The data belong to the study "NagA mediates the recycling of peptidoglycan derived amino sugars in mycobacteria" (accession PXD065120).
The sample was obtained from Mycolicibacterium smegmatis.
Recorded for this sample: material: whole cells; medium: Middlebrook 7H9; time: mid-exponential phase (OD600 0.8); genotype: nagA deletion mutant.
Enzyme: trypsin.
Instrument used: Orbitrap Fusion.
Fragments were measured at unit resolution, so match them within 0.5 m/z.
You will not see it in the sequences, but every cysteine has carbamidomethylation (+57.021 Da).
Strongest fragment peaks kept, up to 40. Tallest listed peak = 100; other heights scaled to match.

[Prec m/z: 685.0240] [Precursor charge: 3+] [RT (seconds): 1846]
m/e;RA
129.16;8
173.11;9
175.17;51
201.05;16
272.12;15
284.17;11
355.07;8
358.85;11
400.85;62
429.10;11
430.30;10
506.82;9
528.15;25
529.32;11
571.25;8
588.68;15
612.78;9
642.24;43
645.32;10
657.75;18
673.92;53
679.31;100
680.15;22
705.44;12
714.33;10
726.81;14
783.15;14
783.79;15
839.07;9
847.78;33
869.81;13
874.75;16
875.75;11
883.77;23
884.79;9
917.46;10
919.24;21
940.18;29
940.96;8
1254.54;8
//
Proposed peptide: EAAAELHRYPDRDAVALR
How sure: high, 99%
Alternatives: none
Formula: C88H141N29O28; Monoisotopic mass: 2052.0501 Da; Backbone bonds with an ion: 11 of 17; From protein: Histidinol-phosphate aminotransferase (hisC, A0QX82); Species: Mycolicibacterium smegmatis
Explained peaks: 175.17: y1; 400.85: y7^2+; 506.82: y9^2+; 528.15: y13^3+; 571.25: y14^3+; 642.24: y17^3+; 201.05: b2; 272.12: b3; 705.44: b12^2+; 847.78: b15^2+; 883.77: b16^2+; 940.18: b17^2+; 839.07: b15-18^2+; 173.11: a2; 679.31: p-18^3+